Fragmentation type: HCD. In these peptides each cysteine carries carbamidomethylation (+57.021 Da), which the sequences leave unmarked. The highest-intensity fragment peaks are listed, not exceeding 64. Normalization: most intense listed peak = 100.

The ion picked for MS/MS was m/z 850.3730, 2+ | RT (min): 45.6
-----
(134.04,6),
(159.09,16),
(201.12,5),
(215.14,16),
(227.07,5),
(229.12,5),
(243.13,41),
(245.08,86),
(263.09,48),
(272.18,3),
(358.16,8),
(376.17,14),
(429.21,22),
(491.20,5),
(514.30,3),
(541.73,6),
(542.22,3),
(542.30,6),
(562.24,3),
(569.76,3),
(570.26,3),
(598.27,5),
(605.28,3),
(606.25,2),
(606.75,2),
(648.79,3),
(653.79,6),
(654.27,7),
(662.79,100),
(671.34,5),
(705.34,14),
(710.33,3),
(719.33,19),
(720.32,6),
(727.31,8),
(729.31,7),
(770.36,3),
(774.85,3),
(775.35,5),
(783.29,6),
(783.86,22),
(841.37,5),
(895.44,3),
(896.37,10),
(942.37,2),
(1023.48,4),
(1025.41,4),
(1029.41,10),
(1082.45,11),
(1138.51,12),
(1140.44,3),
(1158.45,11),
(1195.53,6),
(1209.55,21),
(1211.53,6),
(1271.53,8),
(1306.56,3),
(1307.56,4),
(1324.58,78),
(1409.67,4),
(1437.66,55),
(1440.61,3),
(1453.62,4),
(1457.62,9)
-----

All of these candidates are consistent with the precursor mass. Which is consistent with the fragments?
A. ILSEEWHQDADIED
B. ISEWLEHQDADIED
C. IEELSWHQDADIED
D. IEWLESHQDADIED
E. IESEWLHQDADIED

D fits best.

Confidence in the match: firm, 99%
Assignments:
y1	134.04
imm W	159.09
internal-DI-CO	201.12
a2	215.14
internal-DI	229.12
b2	243.13
y2-H2O	245.08
y2	263.09
y3-H2O	358.16
y3	376.17
b3	429.21
y4	491.20
a4	514.30
b4	542.30
y5	562.24
b9 2+	569.76
b9 2+ isotope	570.26
b10 2+	605.28
b11-H2O 2+	653.79
b11-NH3 2+	654.27
b11 2+	662.79
b5	671.34
b12-H2O 2+	710.33
b12 2+	719.33
y12 2+	729.31
b13-H2O 2+	774.85
b13-NH3 2+	775.35
b13 2+	783.86
prec-H2O 2+	841.37
b7	895.44
y8	942.37
b8	1023.48
y9	1029.41
b9	1138.51
y10-H2O	1140.44
y10	1158.45
b10	1209.55
y11	1271.53
b11-H2O	1306.56
b11-NH3	1307.56
b11	1324.58
a12	1409.67
b12	1437.66
y12	1457.62